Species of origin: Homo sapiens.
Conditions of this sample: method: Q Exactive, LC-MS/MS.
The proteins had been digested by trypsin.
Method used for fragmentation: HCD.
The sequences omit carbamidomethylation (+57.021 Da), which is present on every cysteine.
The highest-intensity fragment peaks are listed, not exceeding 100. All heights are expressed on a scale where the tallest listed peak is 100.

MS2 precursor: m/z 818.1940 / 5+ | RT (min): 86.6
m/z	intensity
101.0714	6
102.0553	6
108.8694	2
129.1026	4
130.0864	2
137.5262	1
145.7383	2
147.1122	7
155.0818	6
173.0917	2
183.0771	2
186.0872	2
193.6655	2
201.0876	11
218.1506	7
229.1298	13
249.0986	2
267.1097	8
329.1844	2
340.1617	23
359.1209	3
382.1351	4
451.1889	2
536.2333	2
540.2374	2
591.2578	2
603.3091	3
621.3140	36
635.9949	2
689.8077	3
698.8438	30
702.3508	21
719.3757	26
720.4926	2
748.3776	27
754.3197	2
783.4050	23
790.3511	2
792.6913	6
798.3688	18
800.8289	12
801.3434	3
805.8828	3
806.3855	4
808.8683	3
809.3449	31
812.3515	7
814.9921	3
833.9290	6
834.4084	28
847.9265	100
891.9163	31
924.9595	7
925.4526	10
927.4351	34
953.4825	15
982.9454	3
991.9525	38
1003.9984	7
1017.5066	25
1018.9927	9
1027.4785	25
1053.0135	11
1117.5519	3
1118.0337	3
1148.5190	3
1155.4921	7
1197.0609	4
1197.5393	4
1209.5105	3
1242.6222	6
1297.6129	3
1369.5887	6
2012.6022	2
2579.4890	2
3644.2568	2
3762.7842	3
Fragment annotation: 147.1122 -> y1; 218.1506 -> y2; 603.3091 -> y6; 1242.6222 -> y12; 698.8438 -> y14²⁺; 748.3776 -> y15²⁺; 805.8828 -> y16²⁺; 834.4084 -> y17²⁺; 891.9163 -> y18²⁺; 927.4351 -> y19²⁺; 991.9525 -> y20²⁺; 1027.4785 -> y21²⁺; 1148.5190 -> y24²⁺; 1197.0609 -> y25²⁺; 798.3688 -> y25³⁺; 186.0872 -> b2; 621.3140 -> b11²⁺; 719.3757 -> b13²⁺; 783.4050 -> b14²⁺; 847.9265 -> b15²⁺; 924.9595 -> b17²⁺; 953.4825 -> b18²⁺; 635.9949 -> b18³⁺; 1017.5066 -> b19²⁺; 1053.0135 -> b20²⁺; 702.3508 -> b20³⁺; 1117.5519 -> b21²⁺; 129.1026 -> y1-H2O; 130.0864 -> y1-NH3; 329.1844 -> y3-H2O; 982.9454 -> y20-H2O²⁺; 155.0818 -> int PG; 173.0917 -> int EA-CO; 183.0771 -> int EA-H2O; 201.0876 -> int EA; 340.1617 -> int PGGQ; 359.1209 -> int ADGD; 540.2374 -> int PGGQAE; 101.0714 -> immonium Q; 102.0553 -> immonium E; 806.3855 -> y16²⁺ iso1
Potential peptides:
  GQVEARRESLDPVQEPGGQAEADGDVPGPRGEAEGQAEAK (near certain, 99%)
Modifications: none; Calculated monoisotopic mass: 4085.9275 Da; Error: +1.5 ppm; From protein: Cell growth regulator with EF hand domain protein 1 (CGREF1, Q99674); Location: 193-232; Neutral mass: 4085.934 Da; Residues whose order the peaks leave open: G1-Q2, V3-D11, P12-V13, P27-G28, P29-E34, G35-E38